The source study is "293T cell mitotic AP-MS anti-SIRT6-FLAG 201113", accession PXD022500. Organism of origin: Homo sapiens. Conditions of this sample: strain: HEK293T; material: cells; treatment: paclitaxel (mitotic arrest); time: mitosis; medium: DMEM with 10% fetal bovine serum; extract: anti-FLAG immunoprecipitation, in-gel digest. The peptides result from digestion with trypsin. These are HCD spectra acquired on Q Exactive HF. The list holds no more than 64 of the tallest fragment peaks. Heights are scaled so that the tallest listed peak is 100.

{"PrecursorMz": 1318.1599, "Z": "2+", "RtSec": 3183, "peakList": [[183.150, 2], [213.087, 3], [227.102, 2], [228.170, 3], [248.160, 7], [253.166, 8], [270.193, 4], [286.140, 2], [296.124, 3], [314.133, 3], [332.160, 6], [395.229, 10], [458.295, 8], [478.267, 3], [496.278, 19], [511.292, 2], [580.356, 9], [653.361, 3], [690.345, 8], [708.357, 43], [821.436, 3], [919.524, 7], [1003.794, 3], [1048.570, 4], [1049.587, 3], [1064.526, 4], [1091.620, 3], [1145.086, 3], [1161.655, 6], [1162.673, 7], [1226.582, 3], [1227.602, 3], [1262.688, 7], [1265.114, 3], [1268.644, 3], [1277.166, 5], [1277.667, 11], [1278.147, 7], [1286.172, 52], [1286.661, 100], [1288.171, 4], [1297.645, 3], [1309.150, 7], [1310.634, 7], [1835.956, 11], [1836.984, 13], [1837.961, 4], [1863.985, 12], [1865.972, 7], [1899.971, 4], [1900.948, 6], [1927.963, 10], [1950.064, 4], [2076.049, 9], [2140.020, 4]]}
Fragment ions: y(2) (248.16), b(2)-NH3 (253.17), b(2) (270.19), internal PDT-H2O (296.12), internal PDT (314.13), y(3) (395.23), y(4)-H2O (478.27), y(4) (496.28), b(6) (580.36), y(6)-H2O (690.35), y(6) (708.36), y(7) (821.44), b(9) (919.52), b(10) (1048.57), b(11) (1161.66), y(11) (1226.58), b(12) (1262.69), precursor-H2O++ (1309.15), a(18) (1899.97), b(18) (1927.96), b(20)-CH4SO (2076.05), b(20) (2140.02)
Best hit: LRPAAAPLEELTM(ox)GTSC(cam)LPDTFTK
Confidence: firm
Other candidates: none
Formula: C114H187N29O38S2
Monoisotopic mass: 2634.3033 Da
Precursor mass error: +0.7 ppm
Matched intensity: 37%
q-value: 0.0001
From protein: General transcription factor 3C polypeptide 1 (GTF3C1, Q12789)
Protein positions: 1688-1711
Organism: Homo sapiens
Observed mass: 2634.305 Da
Stretches of unproven order: L1-R2, P3-A6, P7-E9, G14-C17, P19-D20, T23-K24